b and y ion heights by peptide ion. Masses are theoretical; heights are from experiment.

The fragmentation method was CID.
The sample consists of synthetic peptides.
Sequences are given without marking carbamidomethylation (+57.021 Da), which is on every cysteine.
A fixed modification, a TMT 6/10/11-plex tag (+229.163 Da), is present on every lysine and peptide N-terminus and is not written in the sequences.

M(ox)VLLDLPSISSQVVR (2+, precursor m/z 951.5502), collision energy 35
377.206 8 b1
476.274 7 b2
501.314 1 y4
588.346 5 y5
589.358 11 b3
600.833 2 y11++
657.375 1 y12++
675.378 9 y6
702.442 10 b4
713.917 1 y13++
788.462 6 y7
817.469 61 b5
875.495 3 y8
930.553 26 b6
972.547 53 y9
1027.606 1 b7
1085.631 100 y10
1114.638 2 b8
1200.658 27 y11
1227.722 3 b9
1313.742 19 y12
1314.754 10 b10
1426.826 15 y13
1525.895 13 y14
1628.913 1 b13
1727.981 4 b14

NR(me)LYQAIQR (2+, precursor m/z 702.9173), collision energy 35
244.153 1 y4++
303.178 5 y2
308.182 3 y5++
344.213 43 b1
395.742 3 b4++
416.262 4 y3
446.256 2 y7++
459.772 12 b5++
487.299 23 y4
495.290 35 b6++
514.330 19 b2
531.314 7 y8++
551.832 29 b7++
615.357 100 y5
627.414 4 b3
778.421 23 y6
790.477 8 b4
891.505 47 y7
918.536 13 b5
989.573 21 b6
1061.621 1 y8
1102.657 41 b7
1230.716 85 b8

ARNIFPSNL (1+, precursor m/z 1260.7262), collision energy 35
430.230 3 y4
457.308 16 b2
571.351 16 b3
577.298 5 y5
684.435 14 b4
804.425 6 y7
831.504 35 b5
928.557 3 b6
960.526 13 y8
1015.589 17 b7
1129.632 100 b8

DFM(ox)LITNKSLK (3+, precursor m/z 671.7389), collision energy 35
524.350 100 y5++
574.874 100 y6++
639.301 100 b3
687.958 100 y8++

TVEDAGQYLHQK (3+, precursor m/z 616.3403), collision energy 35
321.200 46 y3++
331.218 4 b1
376.276 55 y1
377.742 15 y4++
430.286 7 b2
459.274 10 y5++
504.334 100 y2
523.303 2 y6++
551.814 6 y7++
559.329 9 b3
587.333 87 y8++
641.393 93 y3
644.846 4 y9++
672.343 40 b10++
674.356 71 b4
709.367 4 y10++
736.373 34 b11++
745.393 27 b5
754.477 23 y4
758.901 8 y11++
802.414 9 b6
917.541 8 y5
930.473 52 b7
1093.536 26 b8
1206.620 30 b9

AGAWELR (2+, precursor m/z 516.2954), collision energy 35
175.119 13 y1
288.203 77 y2
301.207 3 b1
358.229 2 b2
417.246 2 y3
429.266 9 b3
603.325 1 y4
615.345 9 b4
731.383 7 y6
744.388 100 b5
857.472 17 b6

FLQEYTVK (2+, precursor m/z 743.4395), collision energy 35
376.276 85 y1
377.239 100 b1
475.344 40 y2
490.323 60 b2
498.782 1 y6++
555.324 1 y7++
576.392 44 y3
618.381 57 b3
739.455 18 y4
747.424 9 b4
868.498 33 y5
910.487 21 b5
996.556 32 y6
1011.535 16 b6
1109.640 28 y7
1110.603 90 b7

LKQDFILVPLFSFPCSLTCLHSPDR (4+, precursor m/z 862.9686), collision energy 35
343.254 2 b1
387.199 4 y3
414.789 2 b3++
442.706 1 y7++
472.302 17 b4++
474.231 12 y4
493.230 2 y8++
545.837 7 b5++
593.288 2 y10++
602.379 13 b6++
611.290 6 y5
658.921 44 b7++
678.657 1 y17+++
700.512 2 b2
708.455 100 b8++
711.680 1 y18+++
721.829 29 y12++
724.374 5 y6
749.375 2 y19+++
756.981 4 b9++
787.069 3 y20+++
795.364 4 y13++
813.523 17 b10++
828.571 5 b3
836.092 10 y21+++
838.880 7 y14++
884.404 5 y7
887.058 4 b11++
912.414 4 y15++
917.121 3 y23+++
930.574 9 b12++
943.598 1 b4
985.452 8 y8
1004.108 7 b13++
1017.482 25 y17++
1021.559 7 b22+++
1067.016 3 y18++
1090.666 1 b5
1092.252 2 b24+++
1098.536 7 y9
1123.558 3 y19++
1132.650 2 b15++
1180.100 3 y20++
1185.568 3 y10
1203.750 1 b6
1232.708 1 b17++
1253.635 5 y21++
1316.834 2 b7
1345.599 2 y11
1415.903 12 b8
1419.789 2 b20++
1442.651 15 y12
1589.720 1 y13

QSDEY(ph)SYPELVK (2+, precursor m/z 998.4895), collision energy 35
358.229 17 b1
376.276 57 y1
445.261 7 b2
475.344 17 y2
489.297 2 y6++
560.288 75 b3
588.428 35 y3
654.328 1 y8++
689.330 21 b4
717.471 6 y4
718.849 2 y9++
776.363 3 y10++
814.524 100 y5
932.360 29 b5
977.587 20 y6
1019.392 11 b6
1064.619 17 y7
1182.455 54 b7
1279.508 2 b8
1307.649 14 y8
1408.551 21 b9
1436.691 12 y9
1521.635 15 b10
1551.718 7 y10
1620.703 43 b11
1638.750 17 y11

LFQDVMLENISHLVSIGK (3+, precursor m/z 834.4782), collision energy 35
343.254 19 b1
376.276 20 y1
433.297 40 y2
490.323 11 b2
491.816 5 y7++
535.332 2 y8++
546.381 22 y3
591.874 2 y9++
618.381 5 b3
633.413 74 y4
648.896 7 y10++
713.417 4 y11++
732.482 85 y5
733.408 60 b4
769.959 6 y12++
845.566 25 y6
885.013 9 y14++
885.477 100 b13++
935.011 81 b14++
942.527 1 y15++
963.517 23 b6
978.527 21 b15++
982.625 11 y7
1006.556 7 y16++
1035.069 5 b16++
1063.579 16 b17++
1069.657 20 y8
1076.601 10 b7
1080.090 12 y17++
1182.741 1 y9
1205.644 14 b8
1319.687 7 b9
1425.826 2 y11
1432.771 10 b10
1519.803 9 b11